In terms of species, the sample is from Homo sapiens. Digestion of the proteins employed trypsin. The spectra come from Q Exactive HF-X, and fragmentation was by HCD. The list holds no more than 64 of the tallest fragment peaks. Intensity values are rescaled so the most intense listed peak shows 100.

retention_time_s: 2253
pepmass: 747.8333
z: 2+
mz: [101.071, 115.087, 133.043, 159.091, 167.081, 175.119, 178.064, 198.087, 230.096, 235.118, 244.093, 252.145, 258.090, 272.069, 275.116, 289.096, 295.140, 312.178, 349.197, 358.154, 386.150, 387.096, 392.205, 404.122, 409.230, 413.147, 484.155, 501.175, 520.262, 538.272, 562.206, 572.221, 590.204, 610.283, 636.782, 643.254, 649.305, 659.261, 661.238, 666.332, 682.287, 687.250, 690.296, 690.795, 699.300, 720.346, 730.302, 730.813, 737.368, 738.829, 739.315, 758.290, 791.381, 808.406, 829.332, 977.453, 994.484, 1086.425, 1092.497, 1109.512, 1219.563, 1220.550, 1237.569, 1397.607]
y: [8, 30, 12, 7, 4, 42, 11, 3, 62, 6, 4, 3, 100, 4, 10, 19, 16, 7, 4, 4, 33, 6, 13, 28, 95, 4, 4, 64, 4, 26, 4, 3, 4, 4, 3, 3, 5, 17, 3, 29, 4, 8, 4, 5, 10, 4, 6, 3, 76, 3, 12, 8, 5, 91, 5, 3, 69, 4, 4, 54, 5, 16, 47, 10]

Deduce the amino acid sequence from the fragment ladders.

The precursor at m/z 747.8333 with charge 2+ has a neutral mass of 1493.652 Da.

Reading from the C-terminal end, the y series starts at water plus a proton (19.018):
y1 175.119: +156.101 = R
y2 312.178: +137.059 = H
y3 409.230: +97.052 = P
y4 538.272: +129.042 = E
y5 666.332: +128.060 = Q
y6 737.368: +71.036 = A
y7 808.406: +71.038 = A
y8 994.484: +186.078 = W
y9 1109.512: +115.028 = D
y10 1237.569: +128.057 = Q
y11 1397.607: +160.038 = C(+57.02)
Final y -> MH+: 97.05 = P

The b series goes from the N-terminus, and its starting value is a proton (1.007):
b2 258.090: +257.083 = maybe C(+57.02) + P, or E + Q; order not shown
b3 386.150: +128.060 = Q
b4 501.175: +115.025 = D
b5 687.250: +186.075 = W
b6 758.290: +71.040 = A
b7 829.332: +71.042 = A
b9 1086.425: +257.093 = maybe C(+57.02) + P, or E + Q; order not shown
What remains between the final b ion and the whole peptide (MH+, less water)? 390.22 = a gap, not read here

The peptide assignment is PC[+57.0215]QDWAAQEPHR, for which the calculated mass is 1493.647 Da.

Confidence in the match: 0.99
Explained peaks:
imm(Q) 101.071
imm(C(cam)) 133.043
imm(W) 159.091
y1 175.119
a2 230.096
int(PH) 235.118
int(QD) 244.093
b2 258.090
int(C[+57.0215]Q) 289.096
y2 312.178
a3 358.154
b3 386.150
y3-NH3 392.205
int(C[+57.0215]QD) 404.122
y3 409.230
b4 501.175
y4-H2O 520.262
y4 538.272
int(C[+57.0215]QDW) 590.204
y10-H2O++ 610.283
y5-NH3 649.305
a5 659.261
y5 666.332
b5 687.250
y11-H2O++ 690.296
y11-NH3++ 690.795
y11++ 699.300
y6-NH3 720.346
y6 737.368
prec-H2O++ 738.829
prec-NH3++ 739.315
b6 758.290
y7-NH3 791.381
y7 808.406
b7 829.332
y8-NH3 977.453
y8 994.484
b9 1086.425
y9 1109.512
y10-H2O 1219.563
y10-NH3 1220.550
y10 1237.569
y11 1397.607